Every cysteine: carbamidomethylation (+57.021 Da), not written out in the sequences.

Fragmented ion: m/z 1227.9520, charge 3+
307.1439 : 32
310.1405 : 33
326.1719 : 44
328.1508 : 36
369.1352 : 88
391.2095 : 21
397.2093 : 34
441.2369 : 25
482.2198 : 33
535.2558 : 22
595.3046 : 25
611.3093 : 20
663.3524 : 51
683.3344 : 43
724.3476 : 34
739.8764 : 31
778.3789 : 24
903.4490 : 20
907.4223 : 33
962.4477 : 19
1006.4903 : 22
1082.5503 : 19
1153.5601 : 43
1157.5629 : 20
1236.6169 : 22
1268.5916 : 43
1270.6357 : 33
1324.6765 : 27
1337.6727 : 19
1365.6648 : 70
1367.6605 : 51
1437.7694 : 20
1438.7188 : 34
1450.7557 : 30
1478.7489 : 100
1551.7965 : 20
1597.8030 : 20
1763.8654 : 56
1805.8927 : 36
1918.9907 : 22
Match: AHCILEIQRDELPTELPDLAVDFVEDKEVCK, probability 0.99
Modified residues: only the fixed ones; Chemical formula: C160H257N41O54S2; Theoretical neutral mass: 3680.8066 Da; Precursor mass error: +7.5 ppm; Share of listed intensity explained: 83%; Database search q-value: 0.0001; From protein: Albumin (ALB, Q6WDN9); Protein positions: 311-341; Taxon: Cavia porcellus; Observed mass: 3680.834 Da; Residues whose order the peaks leave open: A1-C3, I7-D10, P13-E15, P17-A20, E28-V29, C30-K31
Matched peaks:
307.1439: y2
310.1405: int(PTE-H2O)
326.1719: int(LPD)
328.1508: int(PTE)
369.1352: b3
397.2093: int(PDLA)
441.2369: int(ELPT)
482.2198: b4
535.2558: y4
595.3046: b5
611.3093: int(PDLAVD)
663.3524: y5
683.3344: b11^2+
724.3476: b6
739.8764: b12^2+
778.3789: y6
903.4490: b15^2+
907.4223: y7
1006.4903: y8
1153.5601: y9
1236.6169: b10
1268.5916: y10
1337.6727: a11
1365.6648: b11
1367.6605: y11
1450.7557: a12
1478.7489: b12
1763.8654: y15
1805.8927: b15
1918.9907: b16

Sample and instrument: The study's record names Rattus norvegicus and Cavia porcellus. Sample details: run type: fraction series; material: cochlea (whole tissue); health: healthy; extract: SDS-PAGE in-gel trypsin digest; fraction: gel slice 4. Digestion enzyme: trypsin. Mass spectrometer: Q Exactive. Fragmentation method: HCD.